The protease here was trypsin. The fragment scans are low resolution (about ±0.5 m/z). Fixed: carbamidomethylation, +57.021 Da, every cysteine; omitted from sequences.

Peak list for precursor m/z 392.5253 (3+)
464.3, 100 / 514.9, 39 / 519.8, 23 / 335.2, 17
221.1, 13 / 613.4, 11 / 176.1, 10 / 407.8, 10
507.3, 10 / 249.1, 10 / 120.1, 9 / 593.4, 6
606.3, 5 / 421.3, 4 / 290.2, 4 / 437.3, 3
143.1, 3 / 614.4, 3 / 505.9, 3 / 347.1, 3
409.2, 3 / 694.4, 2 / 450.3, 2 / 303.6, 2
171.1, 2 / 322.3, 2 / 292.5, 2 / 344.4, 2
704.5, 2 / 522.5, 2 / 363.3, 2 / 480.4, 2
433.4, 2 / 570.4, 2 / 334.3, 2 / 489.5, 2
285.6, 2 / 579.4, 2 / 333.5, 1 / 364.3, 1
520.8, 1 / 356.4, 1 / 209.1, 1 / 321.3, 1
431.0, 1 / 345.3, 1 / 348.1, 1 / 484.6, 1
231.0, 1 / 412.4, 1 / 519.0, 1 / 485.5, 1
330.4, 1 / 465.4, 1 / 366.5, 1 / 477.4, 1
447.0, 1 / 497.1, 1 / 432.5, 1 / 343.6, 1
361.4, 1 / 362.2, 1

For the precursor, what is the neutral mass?
Computed: 1174.554 Da. Method: (m/z − 1.00728) × 3.

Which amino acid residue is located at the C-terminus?
R, that is, arginine.

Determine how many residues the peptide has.
The peptide has 10 residues.

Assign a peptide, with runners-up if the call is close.
1. FTLAHVGDCR (prob. 99%)

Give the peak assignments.
120.1: imm(F), 221.1: a_2, 249.1: b_2, 303.6: y_5++, 335.2: y_2, 407.8: y_7++, 421.3: b_8++, 450.3: y_3, 464.3: y_8++, 505.9: y_9-H2O++, 507.3: y_4, 514.9: y_9++, 606.3: y_5

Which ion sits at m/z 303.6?
m/z: 303.6 | Ion: y_5++ | Description: the last 5 residues (VGDCR), charge 2+

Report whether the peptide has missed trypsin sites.
Zero.

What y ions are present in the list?
y2, y3, y4, y5, y7, y8 and y9.

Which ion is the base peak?
m/z 464.3, ion y_8++, the last 8 residues (LAHVGDCR), charge 2+.